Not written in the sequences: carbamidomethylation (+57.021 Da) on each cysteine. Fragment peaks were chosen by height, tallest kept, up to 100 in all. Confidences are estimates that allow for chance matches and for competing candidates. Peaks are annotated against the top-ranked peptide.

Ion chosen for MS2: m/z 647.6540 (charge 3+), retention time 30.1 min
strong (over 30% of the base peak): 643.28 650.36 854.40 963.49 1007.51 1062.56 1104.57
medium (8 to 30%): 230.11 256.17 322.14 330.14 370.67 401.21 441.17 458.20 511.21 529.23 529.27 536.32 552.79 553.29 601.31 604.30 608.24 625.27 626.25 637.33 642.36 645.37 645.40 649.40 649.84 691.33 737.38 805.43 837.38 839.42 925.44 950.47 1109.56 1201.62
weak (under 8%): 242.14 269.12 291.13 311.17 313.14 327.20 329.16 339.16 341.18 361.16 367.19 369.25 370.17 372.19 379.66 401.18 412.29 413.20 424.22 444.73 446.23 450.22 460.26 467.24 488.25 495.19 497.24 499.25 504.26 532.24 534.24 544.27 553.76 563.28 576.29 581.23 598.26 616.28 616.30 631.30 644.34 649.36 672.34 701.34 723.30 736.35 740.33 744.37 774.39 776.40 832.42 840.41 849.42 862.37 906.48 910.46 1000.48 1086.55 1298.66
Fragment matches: y4 at 536.32 | y7 at 839.42 | y8 at 910.46 | y9 at 1007.51 | y9++ at 504.26 | y10 at 1104.57 | y10++ at 552.79 | y11 at 1201.62 | y11++ at 601.31 | y12 at 1298.66 | y12++ at 649.84 | b3 at 330.14 | b4 at 458.20 | b5 at 529.23 | b6 at 643.28 | b7 at 740.33 | b8 at 837.38 | y10-H2O at 1086.55 | y10-NH3++ at 544.27 | b4-NH3 at 441.17 | b6-H2O at 625.27 | b6-NH3 at 626.25 | b7-NH3 at 723.30 | int(SNQA) at 401.18 | int(PPPPA) at 460.26 | y10++ iso1 at 553.29
Best hit: QSNQANPPPPATSDYVVR [almost certain]
Mods: none
Molecular formula: C83H129N25O29
Monoisotopic mass: 1939.9388 Da
Precursor mass error: +0.7 ppm
Explained intensity: 40%
Backbone bonds with an ion: 10 of 17
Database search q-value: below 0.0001
Precursor neutral mass: 1939.940 Da

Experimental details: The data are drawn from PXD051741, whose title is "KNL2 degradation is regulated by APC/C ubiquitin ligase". The biological material was derived from Arabidopsis thaliana. Sample conditions: extract: IgG bead affinity purification, in-gel tryptic digest. enzyme=trypsin. Run on maXis.